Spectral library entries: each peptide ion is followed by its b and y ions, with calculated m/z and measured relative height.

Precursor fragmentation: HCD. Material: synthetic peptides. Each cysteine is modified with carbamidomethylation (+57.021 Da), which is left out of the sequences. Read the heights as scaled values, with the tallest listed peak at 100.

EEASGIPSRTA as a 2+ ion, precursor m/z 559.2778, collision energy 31
259.092 10 b2
266.148 3 y5(2+)
330.130 3 b3
434.236 2 y4
474.183 2 b5
531.289 100 y5
644.373 5 y6
701.394 16 y7
788.426 17 y8
859.463 18 y9

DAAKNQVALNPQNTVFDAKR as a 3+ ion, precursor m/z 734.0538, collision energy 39
175.119 100 y1
187.071 26 b2
258.108 9 b3
303.214 9 y2
314.656 12 b6(2+)
364.190 8 b7(2+)
374.251 100 y3
386.203 13 b4
399.709 4 b8(2+)
489.278 19 y4
500.246 20 b5
588.312 12 y10(2+)
628.305 46 b6
636.346 59 y5
727.373 19 b7
735.415 35 y6
798.410 21 b8
836.462 40 y7
911.495 9 b9
950.505 77 y8
1025.537 7 b10
1078.564 16 y9
1175.617 51 y10
1289.660 8 y11

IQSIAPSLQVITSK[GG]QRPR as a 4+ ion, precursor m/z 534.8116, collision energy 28
175.119 3 y1
242.150 18 b2
329.182 6 b3
442.266 4 b4
442.925 3 y10(3+)
443.254 7 y6(2+)
480.620 2 y11(3+)
493.778 32 y7(2+)
513.303 15 b5
541.981 22 y13(3+)
550.320 80 y8(2+)
565.660 7 y14(3+)
599.854 100 y9(2+)
663.884 82 y10(2+)
697.388 15 b7
720.426 11 y11(2+)
763.942 11 y12(2+)
810.472 3 b8
812.468 27 y13(2+)
847.987 14 y14(2+)
938.531 6 b9

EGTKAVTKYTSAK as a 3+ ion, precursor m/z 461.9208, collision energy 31
147.113 42 y1
187.071 4 b2
218.150 13 y2
244.129 4 b5(2+)
285.150 9 y5(2+)
305.182 20 y3
349.198 9 y6(2+)
399.721 11 y7(2+)
406.230 39 y4
449.256 8 y8(2+)
484.774 17 y9(2+)
487.251 5 b5
548.822 15 y10(2+)
569.293 100 y5
586.320 9 b6
599.346 6 y11(2+)
619.325 14 b12(2+)
627.856 14 y12(2+)
687.367 6 b7
697.388 19 y6
798.436 17 y7

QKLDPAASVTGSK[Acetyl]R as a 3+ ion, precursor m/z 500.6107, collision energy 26
175.119 2 y1
295.666 15 y5(2+)
327.184 5 b6(2+)
345.201 2 y6(2+)
362.703 7 b7(2+)
406.219 11 b8(2+)
424.235 3 y8(2+)
432.257 7 y3
455.753 2 b9(2+)
485.272 3 b4
489.278 58 y4
506.277 5 b10(2+)
590.326 100 y5
653.362 5 b6
689.394 11 y6
724.399 7 b7
776.426 14 y7
811.431 14 b8
847.463 4 y8
910.499 4 b9

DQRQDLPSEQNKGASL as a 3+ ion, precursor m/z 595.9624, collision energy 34
132.102 14 y1
219.134 19 y2
244.093 4 b2
264.630 2 b4(2+)
322.143 15 b5(2+)
378.685 2 b6(2+)
400.194 10 b3
427.212 2 b7(2+)
475.287 9 y5
515.762 20 y10(2+)
528.253 30 b4
572.304 2 y11(2+)
589.330 11 y6
643.279 100 b5
717.389 8 y7
748.858 3 b13(2+)
756.363 63 b6
784.377 5 b14(2+)
846.432 6 y8
933.464 12 y9
940.448 4 b8
1030.516 11 y10
1069.491 3 b9
1197.549 2 b10
1311.592 1 b11

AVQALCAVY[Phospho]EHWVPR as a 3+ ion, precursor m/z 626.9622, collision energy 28
171.113 26 b2
175.119 3 y1
272.172 43 y2
299.171 33 b3
347.693 3 y5(2+)
370.208 23 b4
371.240 21 y3
483.293 4 b5
533.729 23 y7(2+)
557.319 19 y4
583.263 27 y8(2+)
618.782 60 y9(2+)
643.323 1 b6
694.378 17 y5
698.797 100 y10(2+)
755.339 55 y11(2+)
790.858 63 y12(2+)
823.421 13 y6
854.887 12 y13(2+)
1066.451 38 y7
1165.519 18 y8
1236.556 22 y9
1396.587 6 y10

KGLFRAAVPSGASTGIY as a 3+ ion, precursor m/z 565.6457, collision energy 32
182.081 100 y1
295.165 6 y2
422.264 4 b8(2+)
470.790 2 b9(2+)
514.306 2 b10(2+)
542.817 21 b11(2+)
578.335 29 b12(2+)
621.851 13 b13(2+)
672.375 5 b14(2+)
700.886 49 b15(2+)
744.452 5 b7
757.428 11 b16(2+)
843.520 16 b8
1155.663 3 b12
1400.765 2 b15

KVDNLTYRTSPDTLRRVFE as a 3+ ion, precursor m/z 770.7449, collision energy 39
148.060 14 y1
228.171 11 b2
295.129 17 y2
343.198 16 b3
353.703 3 y5(2+)
410.245 5 y6(2+)
457.241 2 b4
460.769 100 y7(2+)
550.298 22 y4
566.809 8 y9(2+)
570.325 2 b5
610.325 5 y10(2+)
660.849 6 y11(2+)
671.372 3 b6
695.852 3 b12(2+)
738.900 3 y12(2+)
802.918 2 b14(2+)
820.431 5 y13(2+)
834.436 3 b7
870.955 3 y14(2+)
920.531 17 y7
984.518 3 y16(2+)
1042.032 5 y17(2+)
1091.584 6 b9
1132.611 3 y9
1390.696 3 b12

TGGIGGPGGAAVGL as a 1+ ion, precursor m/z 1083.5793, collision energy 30
189.123 2 y2
216.098 8 b3
288.192 3 y3
329.182 4 b4
359.229 2 y4
386.203 2 b5
443.225 11 b6
487.287 2 y6
540.278 8 b7
597.299 9 b8
641.362 100 y8
654.321 12 b9
698.383 38 y9
725.358 56 b10
755.405 29 y10
796.395 77 b11
868.489 3 y11
895.463 55 b12
925.510 3 y12
952.485 9 b13

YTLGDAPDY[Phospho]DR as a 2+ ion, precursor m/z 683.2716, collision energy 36
175.119 50 y1
265.118 29 b2
373.131 16 y5(2+)
533.176 29 y3
648.203 12 y4
745.255 100 y5
816.292 90 y6
931.319 19 y7
988.341 61 y8
1101.425 25 y9
1202.473 3 y10

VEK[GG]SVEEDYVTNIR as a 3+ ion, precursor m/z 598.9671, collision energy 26
175.119 3 y1
229.118 12 b2
252.150 2 y4(2+)
288.203 3 y2
301.685 4 y5(2+)
383.216 5 y6(2+)
393.703 2 b6(2+)
402.246 14 y3
458.225 2 b7(2+)
471.256 7 b3
503.294 100 y4
515.738 12 b8(2+)
558.288 7 b4
597.270 5 b9(2+)
602.362 64 y5
657.357 7 b5
697.328 2 b11(2+)
765.425 25 y6
783.892 14 y12(2+)
786.399 11 b6
848.413 3 y13(2+)
880.452 19 y7
915.442 5 b7
1009.495 10 y8
1030.469 28 b8
1138.537 4 y9
1193.532 14 b9
1237.606 2 y10

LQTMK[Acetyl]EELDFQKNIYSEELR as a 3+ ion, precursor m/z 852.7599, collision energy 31
175.119 14 y1
242.150 71 b2
288.203 26 y2
343.198 26 b3
417.246 13 y3
546.288 4 y4
576.306 10 y9(2+)
633.320 41 y5
713.870 13 y11(2+)
771.383 14 y12(2+)
796.384 87 y6
827.925 15 y13(2+)
892.447 30 y14(2+)
909.468 37 y7
956.968 38 y15(2+)
1023.511 81 y8
1042.021 56 y16(2+)
1107.541 45 y17(2+)
1151.605 48 y9
1158.065 100 y18(2+)
1279.664 23 y10
1426.733 27 y11
1541.759 23 y12
1654.844 6 y13
1912.929 4 y15